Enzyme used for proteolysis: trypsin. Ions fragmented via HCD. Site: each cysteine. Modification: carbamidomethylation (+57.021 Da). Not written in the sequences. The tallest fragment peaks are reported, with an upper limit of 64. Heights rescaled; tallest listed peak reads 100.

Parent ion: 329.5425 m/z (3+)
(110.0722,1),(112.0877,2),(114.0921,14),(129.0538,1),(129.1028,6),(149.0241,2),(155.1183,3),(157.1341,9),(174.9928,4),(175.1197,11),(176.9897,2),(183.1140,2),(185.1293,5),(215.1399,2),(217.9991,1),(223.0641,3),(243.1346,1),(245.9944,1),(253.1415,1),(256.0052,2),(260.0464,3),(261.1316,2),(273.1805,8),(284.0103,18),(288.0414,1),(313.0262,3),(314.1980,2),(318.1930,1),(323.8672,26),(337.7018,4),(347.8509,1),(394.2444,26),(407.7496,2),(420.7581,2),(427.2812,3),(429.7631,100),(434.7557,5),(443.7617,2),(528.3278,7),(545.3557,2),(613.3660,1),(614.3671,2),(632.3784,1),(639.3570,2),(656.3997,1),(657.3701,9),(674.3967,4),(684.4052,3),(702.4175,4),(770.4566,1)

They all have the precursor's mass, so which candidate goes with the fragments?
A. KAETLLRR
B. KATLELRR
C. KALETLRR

C; KALETLRR.

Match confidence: fairly high, 95%
Identified fragments:
| m/z | ion |
|---|---|
| 175.12 | y1 |
| 545.36 | y4 |
| 273.18 | y4^2 |
| 674.40 | y5 |
| 337.70 | y5^2 |
| 394.24 | y6^2 |
| 429.76 | y7^2 |
| 656.40 | b6 |
| 314.20 | y2-17 |
| 427.28 | y3-17 |
| 528.33 | y4-17 |
| 657.37 | y5-17 |
| 770.46 | y6-17 |
| 420.76 | y7-18^2 |
| 183.11 | b2-17 |
| 323.87 | precursor-17^3 |
| 157.13 | int AL-28 |
| 185.13 | int AL |
| 215.14 | int TL |
| 243.13 | int LE |
| 112.09 | Imm-R-17 |